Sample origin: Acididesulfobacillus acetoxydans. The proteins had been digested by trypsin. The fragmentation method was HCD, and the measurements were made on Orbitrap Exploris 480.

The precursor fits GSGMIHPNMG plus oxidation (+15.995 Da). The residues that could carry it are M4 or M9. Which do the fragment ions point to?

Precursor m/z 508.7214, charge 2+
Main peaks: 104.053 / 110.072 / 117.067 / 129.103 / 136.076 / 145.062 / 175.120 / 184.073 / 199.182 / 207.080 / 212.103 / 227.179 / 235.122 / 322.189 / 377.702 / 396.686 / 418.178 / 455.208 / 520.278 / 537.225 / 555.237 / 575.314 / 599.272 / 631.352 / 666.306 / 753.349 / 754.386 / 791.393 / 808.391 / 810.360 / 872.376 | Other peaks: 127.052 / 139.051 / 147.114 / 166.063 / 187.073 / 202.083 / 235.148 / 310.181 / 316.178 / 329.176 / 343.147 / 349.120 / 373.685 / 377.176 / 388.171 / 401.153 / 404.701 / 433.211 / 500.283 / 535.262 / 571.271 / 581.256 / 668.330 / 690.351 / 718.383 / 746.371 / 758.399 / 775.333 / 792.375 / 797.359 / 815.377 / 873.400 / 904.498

Take y2 at 207.080, y4 at 418.178 and b8 at 810.360: this evidence fits M4 and not M9. With the modification at M4, the peptide reads GSGM(ox)IHPNMG.

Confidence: confident, 99%
Fragment assignments:
207.080	y2
418.178	y4
555.237	y5
872.376	y8
145.062	b2
202.083	b3
349.120	b4
810.360	b8
401.153	y4-NH3
127.052	b2-H2O
184.073	b3-H2O
535.262	b6-CH4SO
581.256	b6-H2O
117.067	a2
343.147	PNM internal
455.208	GM(ox)IH internal
104.053	immonium M
110.072	immonium H